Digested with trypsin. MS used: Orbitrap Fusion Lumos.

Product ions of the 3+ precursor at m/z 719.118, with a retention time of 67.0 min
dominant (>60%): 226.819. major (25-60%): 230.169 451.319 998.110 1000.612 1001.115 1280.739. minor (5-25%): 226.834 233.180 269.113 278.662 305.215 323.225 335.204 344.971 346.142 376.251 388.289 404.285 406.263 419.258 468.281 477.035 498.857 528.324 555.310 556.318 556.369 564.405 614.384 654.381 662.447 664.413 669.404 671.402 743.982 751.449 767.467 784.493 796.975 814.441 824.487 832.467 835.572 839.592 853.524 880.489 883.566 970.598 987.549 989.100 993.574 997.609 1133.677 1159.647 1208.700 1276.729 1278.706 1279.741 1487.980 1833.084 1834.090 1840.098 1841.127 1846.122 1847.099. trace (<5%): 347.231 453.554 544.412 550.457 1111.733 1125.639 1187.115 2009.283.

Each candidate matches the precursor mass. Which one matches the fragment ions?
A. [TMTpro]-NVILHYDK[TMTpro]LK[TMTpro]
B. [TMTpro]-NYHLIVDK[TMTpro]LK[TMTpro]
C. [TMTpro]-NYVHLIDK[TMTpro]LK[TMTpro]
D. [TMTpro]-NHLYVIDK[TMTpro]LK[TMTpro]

[TMTpro]-NHLYVIDK[TMTpro]LK[TMTpro], option D. b and y ions that find a matching peak: 7 for A, 9 for B, 7 for C and 14 for D.

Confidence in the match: firm, 99%
Interpreted peaks: 278.66 [b2^2], 305.22 [tag ion], 335.20 [b3^2], 419.26 [b1], 451.32 [y1], 498.86 [y3^2], 528.32 [a2], 556.32 [b2], 556.37 [y4^2], 564.41 [y2], 662.45 [y6^2], 669.40 [b3], 743.98 [y7^2], 832.47 [b4], 1111.73 [y4], 1159.65 [b7]